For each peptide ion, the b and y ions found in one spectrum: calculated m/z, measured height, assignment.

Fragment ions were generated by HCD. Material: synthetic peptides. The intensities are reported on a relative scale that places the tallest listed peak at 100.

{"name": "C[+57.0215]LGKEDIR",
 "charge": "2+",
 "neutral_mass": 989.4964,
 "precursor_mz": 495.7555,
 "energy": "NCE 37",
 "peakList": [[175.119, 16, "y1"], [274.122, 8, "b2"], [288.203, 100, "y2"], [330.687, 2, "y5++"], [331.143, 6, "b3"], [359.198, 5, "y6++"], [403.230, 6, "y3"], [415.740, 4, "y7++"], [532.273, 11, "y4"], [588.281, 1, "b5"], [660.367, 7, "y5"], [703.308, 7, "b6"], [717.389, 62, "y6"], [830.473, 7, "y7"]]}

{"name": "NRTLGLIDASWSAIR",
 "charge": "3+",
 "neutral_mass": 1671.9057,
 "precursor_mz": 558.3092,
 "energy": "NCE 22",
 "peakList": [[175.119, 9, "y1"], [271.151, 2, "b2"], [288.203, 9, "y2"], [316.679, 16, "y5++"], [328.198, 12, "b6++"], [359.240, 22, "y3"], [360.195, 12, "y6++"], [384.740, 20, "b7++"], [395.714, 6, "y7++"], [442.253, 53, "b8++"], [446.272, 75, "y4"], [453.227, 8, "y8++"], [477.772, 26, "b9++"], [485.283, 7, "b4"], [509.769, 10, "y9++"], [521.288, 18, "b10++"], [542.305, 14, "b5"], [614.328, 4, "b11++"], [632.352, 64, "y5"], [655.389, 100, "b6"], [657.844, 4, "b12++"], [693.362, 2, "b13++"], [719.383, 60, "y6"], [768.473, 25, "b7"], [790.421, 21, "y7"], [883.500, 18, "b8"], [905.448, 48, "y8"], [954.537, 9, "b9"], [1018.532, 2, "y9"], [1041.569, 10, "b10"]]}

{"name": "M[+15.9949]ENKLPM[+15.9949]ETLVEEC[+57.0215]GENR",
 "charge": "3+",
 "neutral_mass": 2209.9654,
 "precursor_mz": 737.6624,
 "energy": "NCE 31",
 "peakList": [[175.119, 11, "y1"], [277.085, 14, "b2"], [289.162, 17, "y2"], [318.132, 3, "y5++"], [365.184, 5, "b6++"], [391.128, 4, "b3"], [438.701, 9, "b7++"], [503.223, 11, "b8++"], [519.223, 8, "b4"], [553.746, 27, "b9++"], [610.289, 6, "b10++"], [632.307, 35, "b5"], [635.257, 39, "y5"], [659.823, 3, "b11++"], [729.360, 18, "b6"], [764.299, 46, "y6"], [790.340, 4, "y13++"], [893.342, 100, "y7"], [992.410, 83, "y8"], [1005.438, 4, "b8"], [1105.494, 24, "y9"], [1106.486, 18, "b9"], [1206.542, 7, "y10"], [1219.570, 5, "b10"], [1335.584, 4, "y11"]]}

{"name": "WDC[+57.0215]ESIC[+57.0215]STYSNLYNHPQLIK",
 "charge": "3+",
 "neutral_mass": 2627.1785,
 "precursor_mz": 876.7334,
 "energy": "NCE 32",
 "peakList": [[147.113, 36, "y1"], [260.197, 24, "y2"], [302.114, 31, "b2"], [373.281, 13, "y3"], [462.144, 20, "b3"], [501.340, 5, "y4"], [506.782, 4, "y8++"], [563.324, 3, "y9++"], [591.187, 6, "b4"], [598.392, 100, "y5"], [663.862, 12, "y11++"], [678.219, 9, "b5"], [735.451, 22, "y6"], [745.394, 9, "y12++"], [791.303, 9, "b6"], [795.917, 9, "y13++"], [839.433, 17, "y14++"], [849.494, 28, "y7"], [919.449, 29, "y15++"], [975.991, 6, "y16++"], [1012.557, 52, "y8"], [1019.507, 12, "y17++"], [1084.028, 4, "y18++"], [1125.641, 20, "y9"], [1164.043, 8, "y19++"], [1221.557, 7, "y20++"], [1239.684, 21, "y10"], [1326.716, 37, "y11"], [1489.780, 19, "y12"], [1590.828, 9, "y13"], [1677.859, 8, "y14"]]}

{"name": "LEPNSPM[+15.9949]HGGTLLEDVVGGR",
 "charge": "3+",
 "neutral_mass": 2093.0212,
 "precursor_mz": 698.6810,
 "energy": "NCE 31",
 "peakList": [[175.119, 7, "y1"], [232.140, 4, "y2"], [243.134, 48, "b2"], [289.162, 30, "y3"], [340.187, 1, "b3"], [388.230, 38, "y4"], [422.730, 2, "y8++"], [487.299, 38, "y5"], [569.253, 2, "b11++"], [602.326, 48, "y6"], [625.795, 9, "b12++"], [655.347, 16, "y13++"], [728.864, 4, "y14++"], [731.368, 70, "y7"], [777.391, 30, "y15++"], [820.907, 25, "y16++"], [844.452, 37, "y8"], [877.928, 15, "y17++"], [926.455, 100, "y18++"], [957.536, 11, "y9"], [990.976, 1, "y19++"], [1058.584, 4, "y10"], [1115.605, 9, "y11"], [1137.499, 1, "b11"], [1172.627, 20, "y12"], [1250.583, 3, "b12"], [1309.686, 7, "y13"], [1553.774, 1, "y15"]]}